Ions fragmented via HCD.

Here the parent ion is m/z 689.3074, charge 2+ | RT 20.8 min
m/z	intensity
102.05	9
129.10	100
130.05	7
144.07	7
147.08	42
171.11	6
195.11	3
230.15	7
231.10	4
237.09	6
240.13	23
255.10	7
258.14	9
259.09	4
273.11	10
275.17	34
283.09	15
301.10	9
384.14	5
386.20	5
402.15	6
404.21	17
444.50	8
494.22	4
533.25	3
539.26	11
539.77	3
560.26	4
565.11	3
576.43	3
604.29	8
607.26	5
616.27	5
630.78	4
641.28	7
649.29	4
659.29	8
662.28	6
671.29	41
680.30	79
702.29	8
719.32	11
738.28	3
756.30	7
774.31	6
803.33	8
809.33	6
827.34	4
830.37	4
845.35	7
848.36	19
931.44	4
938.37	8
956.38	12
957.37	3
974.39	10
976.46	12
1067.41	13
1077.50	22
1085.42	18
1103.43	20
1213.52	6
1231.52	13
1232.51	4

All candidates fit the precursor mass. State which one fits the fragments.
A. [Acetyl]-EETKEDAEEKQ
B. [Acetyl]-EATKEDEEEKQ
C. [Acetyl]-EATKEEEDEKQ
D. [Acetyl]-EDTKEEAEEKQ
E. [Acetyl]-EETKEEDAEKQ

Choose A, [Acetyl]-EETKEDAEEKQ.

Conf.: firm, 99%
Peaks accounted for: p-H2O++ 680.30, y1 147.08, y2 275.17, y9 1077.50, b9 1103.43, y7 848.36, b9-H2O 1085.42, y3 404.21, b2-H2O 283.09, b10 1231.52, y8 976.46, b8-H2O 956.38, y6 719.32, y9++ 539.26, a2 273.11, b8 974.39, b2 301.10, imm(E) 102.05, y2-NH3 258.14, b5 659.29, y5 604.29, y6-NH3 702.29, internal TK 230.15, y1-NH3 130.05, b7 845.35, b6-H2O 756.30, b5-H2O 641.28, a1 144.07, b10-H2O 1213.52, b3 402.15, b6 774.31, y3-H2O 386.20, b10-H2O++ 607.26, b3-H2O 384.14, b10++ 616.27, internal ET 231.10, b7-H2O 827.34, internal EE 259.09, b8-NH3 957.37, y4 533.25